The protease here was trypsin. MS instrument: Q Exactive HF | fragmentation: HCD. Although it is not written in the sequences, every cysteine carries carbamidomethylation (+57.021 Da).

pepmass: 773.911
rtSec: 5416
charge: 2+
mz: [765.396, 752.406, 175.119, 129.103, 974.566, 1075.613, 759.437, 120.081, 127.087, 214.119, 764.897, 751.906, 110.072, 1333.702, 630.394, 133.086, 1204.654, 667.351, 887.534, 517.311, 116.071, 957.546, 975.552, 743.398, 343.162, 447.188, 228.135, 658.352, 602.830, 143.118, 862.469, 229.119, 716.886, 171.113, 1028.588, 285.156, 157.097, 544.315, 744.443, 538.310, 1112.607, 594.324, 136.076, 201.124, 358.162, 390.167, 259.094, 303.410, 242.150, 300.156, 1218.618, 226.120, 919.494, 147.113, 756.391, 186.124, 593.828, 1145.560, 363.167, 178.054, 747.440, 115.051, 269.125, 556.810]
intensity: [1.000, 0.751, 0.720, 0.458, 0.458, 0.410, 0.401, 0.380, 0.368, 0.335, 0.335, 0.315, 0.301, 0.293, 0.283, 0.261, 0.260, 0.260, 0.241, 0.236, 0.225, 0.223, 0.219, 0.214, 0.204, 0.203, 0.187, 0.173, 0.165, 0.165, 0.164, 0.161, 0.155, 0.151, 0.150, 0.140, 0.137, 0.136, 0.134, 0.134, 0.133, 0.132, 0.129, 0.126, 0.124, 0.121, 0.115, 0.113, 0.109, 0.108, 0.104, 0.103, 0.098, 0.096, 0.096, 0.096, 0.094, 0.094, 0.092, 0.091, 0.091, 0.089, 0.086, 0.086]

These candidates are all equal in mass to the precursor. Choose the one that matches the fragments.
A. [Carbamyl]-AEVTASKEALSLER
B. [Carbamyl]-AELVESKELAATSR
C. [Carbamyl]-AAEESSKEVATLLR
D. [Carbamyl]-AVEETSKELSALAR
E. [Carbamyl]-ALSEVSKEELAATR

The answer is [Carbamyl]-AVEETSKELSALAR, option D. The b and y ions that match come to 6 for A, 3 for B, 3 for C, 16 for D and 4 for E.

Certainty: probable
Labelled peaks: 115.05 [b1]; 175.12 [y1]; 186.12 [a2]; 201.12 [int. LS]; 214.12 [b2]; 229.12 [int. VE]; 259.09 [int. EE]; 343.16 [b3]; 358.16 [int. VEE]; 517.31 [y5]; 538.31 [y10++]; 593.83 [y11-H2O++]; 594.32 [y11-NH3++]; 602.83 [y11++]; 630.39 [y6]; 658.35 [y12-H2O++]; 667.35 [y12++]; 716.89 [y13++]; 759.44 [y7]; 764.90 [p-H2O++]; 765.40 [p-NH3++]; 887.53 [y8]; 957.55 [y9-NH3]; 974.57 [y9]; 1075.61 [y10]; 1204.65 [y11]; 1333.70 [y12]